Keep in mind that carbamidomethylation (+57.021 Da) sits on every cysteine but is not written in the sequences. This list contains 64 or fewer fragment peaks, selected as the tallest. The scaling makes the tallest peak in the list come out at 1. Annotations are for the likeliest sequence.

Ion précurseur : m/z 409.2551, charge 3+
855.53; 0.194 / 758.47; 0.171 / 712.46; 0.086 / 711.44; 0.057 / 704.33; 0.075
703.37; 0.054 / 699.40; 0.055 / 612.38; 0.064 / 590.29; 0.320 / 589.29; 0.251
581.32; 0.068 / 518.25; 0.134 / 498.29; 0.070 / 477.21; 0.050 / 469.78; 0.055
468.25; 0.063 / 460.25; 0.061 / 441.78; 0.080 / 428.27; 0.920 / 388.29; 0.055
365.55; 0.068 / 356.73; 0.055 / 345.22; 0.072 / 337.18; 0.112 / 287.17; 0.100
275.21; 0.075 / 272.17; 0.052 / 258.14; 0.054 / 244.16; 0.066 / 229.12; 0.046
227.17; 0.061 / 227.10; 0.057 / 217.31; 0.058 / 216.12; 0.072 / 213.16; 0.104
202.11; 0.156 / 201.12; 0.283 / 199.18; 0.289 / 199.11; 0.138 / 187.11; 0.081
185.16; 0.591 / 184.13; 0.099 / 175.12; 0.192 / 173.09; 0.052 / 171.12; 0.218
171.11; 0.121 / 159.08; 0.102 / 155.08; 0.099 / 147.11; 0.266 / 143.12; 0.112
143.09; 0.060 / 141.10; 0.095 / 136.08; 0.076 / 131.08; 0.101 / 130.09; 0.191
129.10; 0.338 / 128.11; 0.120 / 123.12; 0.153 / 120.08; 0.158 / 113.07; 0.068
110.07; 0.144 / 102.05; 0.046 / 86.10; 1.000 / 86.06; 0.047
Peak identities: 147.11: y1 +K, 275.21: y2 +K, 388.29: y3 +L, 758.47: y7, 855.53: y8 +P, 428.27: y8(2+), 213.16: b2 +LV, 129.10: y1-H2O, 130.09: y1-NH3, 469.78: y9-H2O(2+), 498.29: y10-H2O(2+), 185.16: a2, 258.14: internal VGT, 468.25: internal PGAEL, 581.32: internal PGAELL, 86.10: Imm-L/I, 102.05: Imm-E
Possible sequences:
1) LVGTPGAELLKK (confidence 99%)
Modifications: none
Precursor mass error: -0.6 ppm
Share of listed intensity explained: 46%
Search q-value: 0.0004
Source protein: Mitogen-activated protein kinase 14 (Mapk14, P47811)
Protein positions: 238-249
Protein's organism: Mus musculus
Neutral mass: 1224.743 Da
Order not fixed by the main ion series: L1-V2, G3-T4, G6-L9

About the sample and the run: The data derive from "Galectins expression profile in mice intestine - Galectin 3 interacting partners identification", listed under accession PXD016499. Sample source (organism): Mus musculus. Sample details: strain: C57BL/6; material: jejunum enterocytes. Digestion was done with trypsin. Fragmented by HCD.